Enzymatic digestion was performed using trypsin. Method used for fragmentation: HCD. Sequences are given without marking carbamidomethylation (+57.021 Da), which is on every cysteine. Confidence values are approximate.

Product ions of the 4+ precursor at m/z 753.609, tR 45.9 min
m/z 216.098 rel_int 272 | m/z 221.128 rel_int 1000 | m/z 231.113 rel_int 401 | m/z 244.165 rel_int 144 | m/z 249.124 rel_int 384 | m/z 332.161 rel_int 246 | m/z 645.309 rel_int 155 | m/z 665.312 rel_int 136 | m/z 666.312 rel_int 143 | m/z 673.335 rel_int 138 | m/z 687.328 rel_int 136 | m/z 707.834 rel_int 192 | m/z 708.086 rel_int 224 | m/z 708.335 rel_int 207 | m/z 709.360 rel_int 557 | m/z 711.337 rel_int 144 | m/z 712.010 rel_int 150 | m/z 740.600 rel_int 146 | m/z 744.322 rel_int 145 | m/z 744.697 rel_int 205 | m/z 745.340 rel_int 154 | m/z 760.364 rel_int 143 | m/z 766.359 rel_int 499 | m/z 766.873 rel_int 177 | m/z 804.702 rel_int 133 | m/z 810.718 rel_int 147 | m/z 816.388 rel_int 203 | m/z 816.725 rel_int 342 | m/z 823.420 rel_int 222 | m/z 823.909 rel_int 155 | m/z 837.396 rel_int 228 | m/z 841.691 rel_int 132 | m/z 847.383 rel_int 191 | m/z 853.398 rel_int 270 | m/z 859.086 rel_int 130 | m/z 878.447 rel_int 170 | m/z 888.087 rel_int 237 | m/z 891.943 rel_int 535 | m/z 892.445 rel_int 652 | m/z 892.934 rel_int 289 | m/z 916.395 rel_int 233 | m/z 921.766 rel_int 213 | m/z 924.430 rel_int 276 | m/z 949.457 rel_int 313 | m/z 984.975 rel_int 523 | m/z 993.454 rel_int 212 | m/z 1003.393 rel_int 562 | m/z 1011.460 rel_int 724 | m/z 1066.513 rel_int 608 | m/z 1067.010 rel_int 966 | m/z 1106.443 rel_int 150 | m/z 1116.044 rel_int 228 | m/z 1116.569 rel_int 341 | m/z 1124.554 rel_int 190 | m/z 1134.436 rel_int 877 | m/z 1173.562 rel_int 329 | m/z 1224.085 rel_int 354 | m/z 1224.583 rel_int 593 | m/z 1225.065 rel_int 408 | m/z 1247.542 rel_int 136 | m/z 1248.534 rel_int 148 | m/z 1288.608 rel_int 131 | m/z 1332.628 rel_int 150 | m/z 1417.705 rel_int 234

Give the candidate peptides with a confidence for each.
FTTSQTDVYADHLDWHYRQNRTEK - near certain, 99%

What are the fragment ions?
1417.71 y_10; 709.36 y_10++; 766.87 y_11++; 823.42 y_12++; 891.94 y_13++; 949.46 y_14++; 984.98 y_15++; 1066.51 y_16++; 711.34 y_16+++; 1116.04 y_17++; 1173.56 y_18++; 1224.09 y_19++; 816.39 y_19+++; 859.09 y_20+++; 888.09 y_21+++; 921.77 y_22+++; 249.12 b_2; 666.31 b_6; 231.11 b_2-H2O; 332.16 b_3-H2O; 221.13 a_2; 816.73 y_19+++ isotope; 892.45 y_13++ isotope; 1067.01 y_16++ isotope; 1224.58 y_19++ isotope
Probable co-eluting peptide: RDDIEDGDSMISSATSDTGSAK (3+), giving 665.31 y_7; 744.32 b_6; 766.36 y_8; 837.40 y_9; 924.43 y_10; 1003.39 b_9; 1011.46 y_11; 1134.44 b_10